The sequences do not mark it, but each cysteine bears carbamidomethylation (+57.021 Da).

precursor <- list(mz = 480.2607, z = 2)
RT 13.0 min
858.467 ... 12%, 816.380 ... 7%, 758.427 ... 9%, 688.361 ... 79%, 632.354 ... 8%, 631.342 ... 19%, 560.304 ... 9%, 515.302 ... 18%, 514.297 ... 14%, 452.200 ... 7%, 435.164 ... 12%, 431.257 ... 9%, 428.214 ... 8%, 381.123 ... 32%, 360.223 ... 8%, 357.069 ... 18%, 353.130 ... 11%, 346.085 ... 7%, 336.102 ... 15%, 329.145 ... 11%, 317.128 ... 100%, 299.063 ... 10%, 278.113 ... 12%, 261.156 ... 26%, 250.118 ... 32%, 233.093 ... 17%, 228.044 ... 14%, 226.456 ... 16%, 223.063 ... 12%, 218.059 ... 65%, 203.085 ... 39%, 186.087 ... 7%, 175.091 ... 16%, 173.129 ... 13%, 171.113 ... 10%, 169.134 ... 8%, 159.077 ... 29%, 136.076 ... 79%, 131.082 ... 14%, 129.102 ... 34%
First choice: TGLGAEAVNK
Confidence: high, 99%
Mods: none; Formula: C40H70N12O15; Theoretical neutral mass: 958.5084 Da; Precursor mass error: -1.6 ppm; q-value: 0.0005
Assignments: 688.361 [y(7)+], 129.102 [y(1)-H2O+], 159.077 [b(2)+], 261.156 [y(2)+], 631.342 [y(6)+], 131.082 [a(2)+], 858.467 [y(9)+], 329.145 [internal GAEA], 560.304 [y(5)+], 431.257 [y(4)+], 360.223 [y(3)+]

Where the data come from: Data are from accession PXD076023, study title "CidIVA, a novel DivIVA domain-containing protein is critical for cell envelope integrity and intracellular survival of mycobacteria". Sample details: organism: Mycobacterium smegmatis; material: cell lysate immunoprecipitate; treatment: anti-FLAG pull-down; time: 12 h growth. The peptides result from digestion with trypsin. The instrument was orbitrap, and the fragmentation method was HCD.